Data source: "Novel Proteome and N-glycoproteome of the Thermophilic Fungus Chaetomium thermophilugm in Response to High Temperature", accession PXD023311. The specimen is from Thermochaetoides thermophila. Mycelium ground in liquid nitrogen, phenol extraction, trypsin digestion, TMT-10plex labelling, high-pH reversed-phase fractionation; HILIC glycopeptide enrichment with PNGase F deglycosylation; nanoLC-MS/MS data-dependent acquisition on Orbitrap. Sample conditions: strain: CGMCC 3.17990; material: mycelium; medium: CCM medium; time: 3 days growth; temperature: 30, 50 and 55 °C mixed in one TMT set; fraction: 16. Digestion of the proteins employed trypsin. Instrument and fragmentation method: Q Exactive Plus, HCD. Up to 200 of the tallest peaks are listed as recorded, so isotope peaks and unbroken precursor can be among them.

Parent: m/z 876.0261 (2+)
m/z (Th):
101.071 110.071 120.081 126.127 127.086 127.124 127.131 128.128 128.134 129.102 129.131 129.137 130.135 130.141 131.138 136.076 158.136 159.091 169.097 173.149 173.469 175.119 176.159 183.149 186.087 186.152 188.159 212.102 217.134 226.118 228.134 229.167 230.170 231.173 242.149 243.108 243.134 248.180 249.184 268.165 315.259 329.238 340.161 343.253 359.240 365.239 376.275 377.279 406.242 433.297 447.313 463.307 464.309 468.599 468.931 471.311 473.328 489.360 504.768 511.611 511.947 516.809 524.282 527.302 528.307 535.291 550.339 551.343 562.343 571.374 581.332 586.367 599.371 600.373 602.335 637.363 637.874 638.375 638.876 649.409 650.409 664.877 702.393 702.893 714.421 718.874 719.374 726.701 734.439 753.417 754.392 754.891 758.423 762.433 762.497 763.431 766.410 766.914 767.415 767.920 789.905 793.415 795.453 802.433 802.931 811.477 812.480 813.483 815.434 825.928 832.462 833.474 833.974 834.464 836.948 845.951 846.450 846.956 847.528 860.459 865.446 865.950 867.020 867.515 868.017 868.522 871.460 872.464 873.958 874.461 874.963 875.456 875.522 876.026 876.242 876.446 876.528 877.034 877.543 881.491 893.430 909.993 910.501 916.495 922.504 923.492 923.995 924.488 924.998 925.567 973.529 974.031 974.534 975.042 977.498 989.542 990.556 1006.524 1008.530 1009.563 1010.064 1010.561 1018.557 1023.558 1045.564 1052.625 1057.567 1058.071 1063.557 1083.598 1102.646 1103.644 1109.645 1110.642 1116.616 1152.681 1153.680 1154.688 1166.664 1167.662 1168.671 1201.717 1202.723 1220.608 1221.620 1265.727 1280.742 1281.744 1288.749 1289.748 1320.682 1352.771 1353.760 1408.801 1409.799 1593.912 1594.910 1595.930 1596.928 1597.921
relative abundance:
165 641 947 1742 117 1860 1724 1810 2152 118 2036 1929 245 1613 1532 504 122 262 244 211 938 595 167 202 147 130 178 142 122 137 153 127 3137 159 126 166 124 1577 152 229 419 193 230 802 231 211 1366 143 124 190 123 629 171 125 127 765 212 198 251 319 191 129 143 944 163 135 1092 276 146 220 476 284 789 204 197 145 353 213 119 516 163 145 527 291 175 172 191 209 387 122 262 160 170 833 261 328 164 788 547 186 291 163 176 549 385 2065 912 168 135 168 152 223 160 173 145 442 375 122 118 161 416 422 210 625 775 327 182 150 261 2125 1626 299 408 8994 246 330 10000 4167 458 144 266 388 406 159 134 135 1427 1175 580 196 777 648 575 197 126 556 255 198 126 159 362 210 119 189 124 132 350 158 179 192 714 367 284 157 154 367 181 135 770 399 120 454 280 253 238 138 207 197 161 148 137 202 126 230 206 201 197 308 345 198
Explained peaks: {"376.275": "y1", "463.307": "y2", "550.339": "y3", "649.409": "y4", "762.497": "y5", "1152.681": "y8", "1280.742": "y9", "1408.801": "y10", "343.253": "b1", "471.311": "b2", "599.371": "b3", "762.433": "b4", "1102.646": "b7", "1201.717": "b8", "1288.749": "b9", "315.259": "a1", "571.374": "a3", "734.439": "a4", "867.020": "parent-H2O++", "867.515": "parent-NH3++", "876.026": "parent++", "101.071": "imm(Q)", "136.076": "imm(Y)", "230.170": "tag ion", "126.127": "reporter ion", "127.124": "reporter ion", "127.131": "reporter ion", "128.128": "reporter ion", "128.134": "reporter ion", "129.131": "reporter ion", "129.137": "reporter ion", "130.135": "reporter ion", "130.141": "reporter ion", "131.138": "reporter ion", "231.173": "tag ion isotope", "377.279": "y1 isotope", "464.309": "y2 isotope", "551.343": "y3 isotope", "600.373": "b3 isotope", "650.409": "y4 isotope", "763.431": "b4 isotope", "868.017": "parent-NH3++ isotope", "868.522": "parent-NH3++ 2nd isotope", "876.528": "parent++ isotope", "877.034": "parent++ 2nd isotope", "877.543": "parent++ 3rd isotope", "1103.644": "b7 isotope", "1153.680": "y8 isotope", "1154.688": "y8 2nd isotope", "1202.723": "b8 isotope", "1281.744": "y9 isotope", "1289.748": "b9 isotope", "1409.799": "y10 isotope"}
Leading candidate: (tmt)-LQQYINLVSSK(tmt), 99%
Calculated mass: 1750.0395 Da | Precursor error: -1.0 ppm | Share of listed intensity explained: 56% | From protein: Nucleoporin NUP145 (NUP145, G0SAK3) | Protein positions: 1308-1318 | Organism: Chaetomium thermophilum | Residues whose order the peaks leave open: I5-N6